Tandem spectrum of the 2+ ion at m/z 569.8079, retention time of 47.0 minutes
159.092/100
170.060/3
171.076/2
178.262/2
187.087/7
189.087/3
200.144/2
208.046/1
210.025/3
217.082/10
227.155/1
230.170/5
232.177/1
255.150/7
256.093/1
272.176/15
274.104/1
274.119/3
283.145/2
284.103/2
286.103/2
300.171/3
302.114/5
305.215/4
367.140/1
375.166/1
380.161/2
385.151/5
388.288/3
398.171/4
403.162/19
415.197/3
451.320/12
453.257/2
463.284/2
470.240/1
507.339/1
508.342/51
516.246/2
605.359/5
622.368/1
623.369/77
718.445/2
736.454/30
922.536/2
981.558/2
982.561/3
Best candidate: [Acetyl]-M[Oxidation]VNIDGK[TMTpro]
Probability: 0.95
Could also be: none
PTMs: acetylation on the N-terminus, oxidation on M1 and a TMTpro tag on K7; Calculated mass: 1137.6025 Da; Precursor error: -1.1 ppm; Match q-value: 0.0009; Source protein: Ras-related protein Rab-2B (Rab2b, P59279); Protein positions: 47-53
Fragment assignments:
m/z 305.215: intact tag
m/z 375.166: a3
m/z 385.151: b3-H2O
m/z 403.162: b3
m/z 451.320: y1
m/z 508.342: y2
m/z 516.246: b4
m/z 605.359: y3-H2O
m/z 623.369: y3
m/z 718.445: y4-H2O
m/z 736.454: y4

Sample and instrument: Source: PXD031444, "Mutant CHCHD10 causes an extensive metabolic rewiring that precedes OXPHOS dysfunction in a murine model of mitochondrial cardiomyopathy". Taxon: Mus musculus. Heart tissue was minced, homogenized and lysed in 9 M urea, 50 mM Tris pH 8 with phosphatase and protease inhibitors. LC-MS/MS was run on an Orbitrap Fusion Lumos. The digest was prepared with trypsin. Which instrument and fragmentation? Orbitrap Fusion Lumos and HCD.